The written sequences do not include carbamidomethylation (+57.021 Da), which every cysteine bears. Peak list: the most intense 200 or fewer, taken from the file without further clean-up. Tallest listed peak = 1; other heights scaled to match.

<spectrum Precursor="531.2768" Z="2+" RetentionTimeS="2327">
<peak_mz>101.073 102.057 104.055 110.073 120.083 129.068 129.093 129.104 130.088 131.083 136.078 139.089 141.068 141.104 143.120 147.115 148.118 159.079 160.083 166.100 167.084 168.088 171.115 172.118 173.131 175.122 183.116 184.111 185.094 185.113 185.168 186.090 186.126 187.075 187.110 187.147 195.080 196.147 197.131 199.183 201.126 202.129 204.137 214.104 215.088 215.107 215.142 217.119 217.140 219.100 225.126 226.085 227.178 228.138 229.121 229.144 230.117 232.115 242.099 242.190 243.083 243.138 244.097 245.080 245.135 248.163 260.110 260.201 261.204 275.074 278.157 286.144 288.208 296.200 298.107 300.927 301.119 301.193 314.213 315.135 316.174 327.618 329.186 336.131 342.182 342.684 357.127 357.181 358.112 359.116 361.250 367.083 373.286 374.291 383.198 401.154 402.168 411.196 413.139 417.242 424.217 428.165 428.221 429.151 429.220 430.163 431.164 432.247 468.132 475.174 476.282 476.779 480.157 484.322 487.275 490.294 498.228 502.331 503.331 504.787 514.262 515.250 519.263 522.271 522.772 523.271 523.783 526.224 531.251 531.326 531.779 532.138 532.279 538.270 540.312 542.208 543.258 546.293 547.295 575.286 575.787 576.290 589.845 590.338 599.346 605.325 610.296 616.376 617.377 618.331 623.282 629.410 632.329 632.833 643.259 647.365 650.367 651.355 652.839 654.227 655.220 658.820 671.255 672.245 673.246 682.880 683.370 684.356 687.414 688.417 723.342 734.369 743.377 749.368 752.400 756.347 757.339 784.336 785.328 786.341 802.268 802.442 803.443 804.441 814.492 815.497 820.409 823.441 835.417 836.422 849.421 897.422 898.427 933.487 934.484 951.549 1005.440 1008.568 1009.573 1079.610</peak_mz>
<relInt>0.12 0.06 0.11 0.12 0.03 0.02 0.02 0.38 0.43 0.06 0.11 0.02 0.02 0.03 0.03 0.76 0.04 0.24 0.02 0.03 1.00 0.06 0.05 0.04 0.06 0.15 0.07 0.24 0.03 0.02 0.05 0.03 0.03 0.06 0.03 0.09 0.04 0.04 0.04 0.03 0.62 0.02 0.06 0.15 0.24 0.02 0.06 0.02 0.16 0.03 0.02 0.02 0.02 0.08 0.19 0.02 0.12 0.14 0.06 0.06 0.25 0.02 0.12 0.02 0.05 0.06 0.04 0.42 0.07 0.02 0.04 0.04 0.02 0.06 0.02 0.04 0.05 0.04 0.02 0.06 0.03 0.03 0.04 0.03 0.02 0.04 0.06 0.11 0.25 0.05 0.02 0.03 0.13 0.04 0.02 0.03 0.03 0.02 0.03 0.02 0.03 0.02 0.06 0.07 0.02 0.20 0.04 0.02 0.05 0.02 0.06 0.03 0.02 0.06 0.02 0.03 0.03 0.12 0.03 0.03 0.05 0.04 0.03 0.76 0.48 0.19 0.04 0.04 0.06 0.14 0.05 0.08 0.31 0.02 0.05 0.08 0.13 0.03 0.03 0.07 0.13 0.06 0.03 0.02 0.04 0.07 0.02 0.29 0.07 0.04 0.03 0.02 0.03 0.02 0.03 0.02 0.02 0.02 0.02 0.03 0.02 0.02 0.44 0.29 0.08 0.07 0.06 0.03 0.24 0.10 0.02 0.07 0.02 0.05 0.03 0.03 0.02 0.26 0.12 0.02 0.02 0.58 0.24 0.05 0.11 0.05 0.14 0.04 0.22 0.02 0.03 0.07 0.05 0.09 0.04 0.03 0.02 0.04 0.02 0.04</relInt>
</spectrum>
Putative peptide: QMDANEIIK - 0.99
Modifications: none | Chemical formula: C44H76N12O16S | Monoisotopic mass: 1060.5223 Da | Explained intensity: 53% | Cleavages seen: 8 of 8 | Protein: 2,3,4,5-tetrahydropyridine-2,6-dicarboxylate N-acetyltransferase (dapD, A0A1D2KYQ9) | Position in protein: 3-11 | Neutral mass: 1060.539 Da | Order not shown by the fragments: none
Interpreted peaks: 101.073 a1, 102.057 immonium E, 104.055 immonium M, 129.104 y1-18, 130.088 y1-17, 147.115 y1, 148.118 y1 iso1, 159.079 int(DA-28), 160.083 int(DA-28) iso1, 186.090 int(AN), 187.075 int(DA), 199.183 int(II-28), 215.142 int(EI-28), 225.126 int(EI-18), 226.085 int(NE-18), 227.178 int(II), 232.115 a2, 242.099 b2-18, 242.190 y2-18, 243.083 b2-17, 243.138 int(EI), 244.097 int(NE), 260.110 b2, 260.201 y2, 261.204 y2 iso1, 301.119 int(DAN), 315.135 int(ANE), 357.127 b3-18, 357.181 int(NEI), 358.112 b3-17, 359.116 b3-17 iso1, 373.286 y3, 374.291 y3 iso1, 428.165 b4-18, 428.221 int(ANEI), 429.151 b4-17, 429.220 int(ANEI) iso1, 430.163 int(DANE), 431.164 int(DANE) iso1, 484.322 y4-18, 502.331 y4, 503.331 y4 iso1, 522.271 precursor-18(2+), 522.772 precursor-18(2+) iso1, 523.271 precursor-18(2+) iso2, 542.208 b5-18, 599.346 y5-17, 616.376 y5, 617.377 y5 iso1, 671.255 b6-18, 672.245 b6-17, 673.246 b6-17 iso1, 687.414 y6, 688.417 y6 iso1, 784.336 b7-18, 785.328 b7-17, 802.442 y7, 803.443 y7 iso1, 804.441 y7 iso2, 897.422 b8-18, 898.427 b8-18 iso1, 933.487 y8, 934.484 y8 iso1

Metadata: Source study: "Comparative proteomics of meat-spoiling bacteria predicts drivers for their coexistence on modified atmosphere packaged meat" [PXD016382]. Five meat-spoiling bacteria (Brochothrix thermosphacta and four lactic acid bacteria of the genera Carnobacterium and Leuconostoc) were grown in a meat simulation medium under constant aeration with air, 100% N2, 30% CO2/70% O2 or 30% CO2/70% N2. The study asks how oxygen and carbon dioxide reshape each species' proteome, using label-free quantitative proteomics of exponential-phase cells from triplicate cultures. Recorded for this sample: material: bacterial cells; medium: meat simulation medium; time: exponential growth phase. Protease for the digest: trypsin. The fragmentation method was HCD, and the measurements were made on Q Exactive HF-X.